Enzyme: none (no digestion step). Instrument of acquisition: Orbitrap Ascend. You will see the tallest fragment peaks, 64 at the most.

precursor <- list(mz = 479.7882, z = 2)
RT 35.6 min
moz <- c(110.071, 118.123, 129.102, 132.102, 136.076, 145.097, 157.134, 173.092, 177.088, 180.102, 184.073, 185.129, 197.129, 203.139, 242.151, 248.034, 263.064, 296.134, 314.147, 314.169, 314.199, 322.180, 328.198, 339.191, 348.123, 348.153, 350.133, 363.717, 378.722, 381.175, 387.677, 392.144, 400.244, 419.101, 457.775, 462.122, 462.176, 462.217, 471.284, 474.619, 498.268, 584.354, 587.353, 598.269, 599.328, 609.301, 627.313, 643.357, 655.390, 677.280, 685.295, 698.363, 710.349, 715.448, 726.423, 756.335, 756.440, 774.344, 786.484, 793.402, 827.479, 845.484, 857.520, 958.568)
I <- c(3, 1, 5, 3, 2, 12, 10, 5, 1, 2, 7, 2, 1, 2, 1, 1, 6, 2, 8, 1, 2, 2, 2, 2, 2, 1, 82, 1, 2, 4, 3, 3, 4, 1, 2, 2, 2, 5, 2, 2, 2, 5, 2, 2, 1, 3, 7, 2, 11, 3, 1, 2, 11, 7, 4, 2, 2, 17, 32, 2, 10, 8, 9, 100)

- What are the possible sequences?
  TAAKRDLAL (99%)

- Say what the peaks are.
  y1 = 132.102; y2 = 203.139; y5 = 587.353; y6 = 715.448; y7 = 786.484; y8 = 857.520; b2 = 173.092; b6 = 643.357; b6++ = 322.180; b7 = 756.440; b7++ = 378.722; b8 = 827.479; y2-H2O = 185.129; a2 = 145.097; p = 958.568

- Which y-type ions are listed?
  y1, y2, y5, y6, y7 and y8.

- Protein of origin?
  Sister chromatid cohesion protein PDS5 homolog A (PDS5A, Q29RF7), residues 386 to 394.